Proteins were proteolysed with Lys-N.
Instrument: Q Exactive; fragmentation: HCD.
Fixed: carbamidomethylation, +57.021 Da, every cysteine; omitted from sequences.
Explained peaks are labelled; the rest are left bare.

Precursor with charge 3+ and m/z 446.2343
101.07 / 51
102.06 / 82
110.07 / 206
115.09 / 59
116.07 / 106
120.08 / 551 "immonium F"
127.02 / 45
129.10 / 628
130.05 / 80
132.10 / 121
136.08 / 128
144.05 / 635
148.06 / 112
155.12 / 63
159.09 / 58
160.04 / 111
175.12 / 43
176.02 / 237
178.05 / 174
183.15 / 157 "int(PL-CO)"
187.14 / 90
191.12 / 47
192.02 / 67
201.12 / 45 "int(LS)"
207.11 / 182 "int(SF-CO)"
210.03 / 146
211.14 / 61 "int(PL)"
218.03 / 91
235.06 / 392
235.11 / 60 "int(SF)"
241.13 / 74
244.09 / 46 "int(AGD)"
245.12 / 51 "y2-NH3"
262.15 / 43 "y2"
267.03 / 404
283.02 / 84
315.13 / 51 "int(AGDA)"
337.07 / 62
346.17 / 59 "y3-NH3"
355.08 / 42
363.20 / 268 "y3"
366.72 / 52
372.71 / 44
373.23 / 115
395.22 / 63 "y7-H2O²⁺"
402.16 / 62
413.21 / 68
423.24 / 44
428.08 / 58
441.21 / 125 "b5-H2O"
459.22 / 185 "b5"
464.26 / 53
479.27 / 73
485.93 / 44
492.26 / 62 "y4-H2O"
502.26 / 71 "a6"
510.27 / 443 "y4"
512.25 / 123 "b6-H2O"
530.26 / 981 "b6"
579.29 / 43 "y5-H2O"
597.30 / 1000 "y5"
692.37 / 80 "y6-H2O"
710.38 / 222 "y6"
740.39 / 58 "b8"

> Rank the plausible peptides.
{"KSAGDAPLSFTRS": "99%"}

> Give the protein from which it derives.
40S ribosomal protein S8 (BOX15_Mlig018086g7, A0A267DDF1), residues 158 to 170 (shared; other genes: 1).